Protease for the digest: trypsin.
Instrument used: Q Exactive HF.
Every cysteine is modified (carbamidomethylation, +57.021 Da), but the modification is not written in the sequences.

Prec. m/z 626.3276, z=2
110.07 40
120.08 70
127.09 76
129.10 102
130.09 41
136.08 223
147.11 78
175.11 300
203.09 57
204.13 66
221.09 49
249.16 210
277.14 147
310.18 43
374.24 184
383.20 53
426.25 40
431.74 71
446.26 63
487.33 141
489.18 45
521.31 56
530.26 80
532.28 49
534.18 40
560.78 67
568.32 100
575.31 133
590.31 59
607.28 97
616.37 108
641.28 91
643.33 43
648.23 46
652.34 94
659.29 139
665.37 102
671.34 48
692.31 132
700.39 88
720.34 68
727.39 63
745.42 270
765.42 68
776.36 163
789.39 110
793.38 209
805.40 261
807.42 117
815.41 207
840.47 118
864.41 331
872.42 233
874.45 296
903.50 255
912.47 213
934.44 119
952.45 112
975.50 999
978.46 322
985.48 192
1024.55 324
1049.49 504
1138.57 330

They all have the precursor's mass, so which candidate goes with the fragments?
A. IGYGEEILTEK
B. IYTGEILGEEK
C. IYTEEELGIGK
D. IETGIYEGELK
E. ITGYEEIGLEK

Answer C: IYTEEELGIGK. Matches (b and y ions) = 2 for A, 5 for B, 9 for C, 4 for D and 3 for E.

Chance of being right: 99%
Peak labels:
129.10,y1-H2O
130.09,y1-NH3
136.08,imm Y
147.11,y1
204.13,y2
249.16,a2
374.24,y4
487.33,y5
560.78,y10-H2O^2+
616.37,y6
745.42,y7
874.45,y8
975.50,y9
1138.57,y10